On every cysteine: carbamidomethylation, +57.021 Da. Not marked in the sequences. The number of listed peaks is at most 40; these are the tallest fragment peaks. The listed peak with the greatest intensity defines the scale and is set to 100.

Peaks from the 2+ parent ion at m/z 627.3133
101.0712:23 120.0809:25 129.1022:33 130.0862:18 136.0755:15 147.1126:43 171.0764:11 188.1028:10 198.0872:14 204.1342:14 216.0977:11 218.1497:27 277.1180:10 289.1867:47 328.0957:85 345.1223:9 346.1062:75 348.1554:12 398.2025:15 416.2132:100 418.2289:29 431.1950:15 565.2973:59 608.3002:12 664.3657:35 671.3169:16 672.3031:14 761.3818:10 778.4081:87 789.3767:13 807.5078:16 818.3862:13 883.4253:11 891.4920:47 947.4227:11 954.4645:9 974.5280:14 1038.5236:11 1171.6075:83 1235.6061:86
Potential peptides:
1) QSM[+15.9949]INVFEAAK, probability 0.99
PTMs: oxidation on M3 | Elemental formula: C54H88N14O18S | Error: -0.1 ppm | Explained intensity: 59% | Cleavages seen: 9 of 10 | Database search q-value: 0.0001 | Order not shown by the fragments: Q1-S2
Fragment assignments: {"a1": 101.07, "Imm-F": 120.08, "y1-H2O": 129.10, "y1-NH3": 130.09, "y1": 147.11, "a2": 188.10, "b2-H2O": 198.09, "b2": 216.10, "y2": 218.15, "int. FE": 277.12, "y3": 289.19, "b3-H2O": 345.12, "b3-NH3": 346.11, "int. SM[+15.9949]I": 348.16, "y4": 418.23, "y5": 565.30, "y6": 664.37, "b6-H2O": 671.32, "b6-NH3": 672.30, "y7-NH3": 761.38, "y7": 778.41, "b7-H2O": 818.39, "y8": 891.49, "b8-H2O": 947.42, "y9-CH4SO": 974.53, "y9": 1038.52}

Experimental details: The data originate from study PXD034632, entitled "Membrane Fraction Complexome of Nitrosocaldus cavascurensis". Sample source (organism): Candidatus Nitrosocaldus cavascurensis. Experimental condition: material: cell membrane fraction; medium: freshwater medium with 1 mM ammonium chloride and 1 mM pyruvate; setting: bioreactor batch culture at 68 °C, pH 7.0; extract: n-dodecyl-beta-D-maltoside solubilized membrane proteins, blue-native PAGE gel bands. Digestion: trypsin. Run on Q Exactive HF. The software merged each recognised isotope cluster into one peak at charge 1.